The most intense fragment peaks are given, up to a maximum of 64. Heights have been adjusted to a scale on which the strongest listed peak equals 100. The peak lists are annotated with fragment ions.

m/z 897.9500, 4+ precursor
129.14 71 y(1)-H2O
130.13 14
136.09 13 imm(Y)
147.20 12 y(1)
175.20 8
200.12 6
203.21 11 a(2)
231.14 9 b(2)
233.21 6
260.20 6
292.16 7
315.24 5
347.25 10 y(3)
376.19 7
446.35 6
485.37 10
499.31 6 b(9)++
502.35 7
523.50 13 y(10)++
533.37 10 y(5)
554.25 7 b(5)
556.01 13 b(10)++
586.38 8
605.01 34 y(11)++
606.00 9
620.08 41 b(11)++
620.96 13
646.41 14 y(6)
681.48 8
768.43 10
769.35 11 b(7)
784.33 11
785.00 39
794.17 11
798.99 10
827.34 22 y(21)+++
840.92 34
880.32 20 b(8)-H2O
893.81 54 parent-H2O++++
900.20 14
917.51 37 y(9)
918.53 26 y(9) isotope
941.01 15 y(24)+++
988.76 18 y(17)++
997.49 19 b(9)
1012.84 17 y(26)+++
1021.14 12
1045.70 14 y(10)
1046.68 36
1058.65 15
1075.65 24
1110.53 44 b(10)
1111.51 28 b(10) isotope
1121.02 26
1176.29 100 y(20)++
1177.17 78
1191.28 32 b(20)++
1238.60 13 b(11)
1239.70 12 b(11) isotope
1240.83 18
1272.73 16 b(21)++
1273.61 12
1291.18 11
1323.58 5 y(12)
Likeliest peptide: TEGEHSKEVIKPYDWTYTTDYKGTLLGESLK (confident)
Modifications: none
Chemical formula: C162H246N38O54
Calculated mass: 3587.7672 Da
Precursor mass error: +1.0 ppm
Bond coverage: 15 of 30
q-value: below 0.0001
Source protein: TIP41-like protein (TIPRL, O75663)
Protein positions: 96-126
Protein's organism: Homo sapiens
Observed mass: 3587.771 Da
Residues whose order the peaks leave open: T1-E2, G3-H5, S6-K7, E8-V9, P12-D14, W15-T19, G23-L25, G27-E28, S29-L30

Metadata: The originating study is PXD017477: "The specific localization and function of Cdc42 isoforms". Sample from Homo sapiens. Protease used: trypsin. Spectra from Orbitrap Fusion, fragmentation method HCD. Fragments were measured at unit resolution, so match them within 0.5 m/z.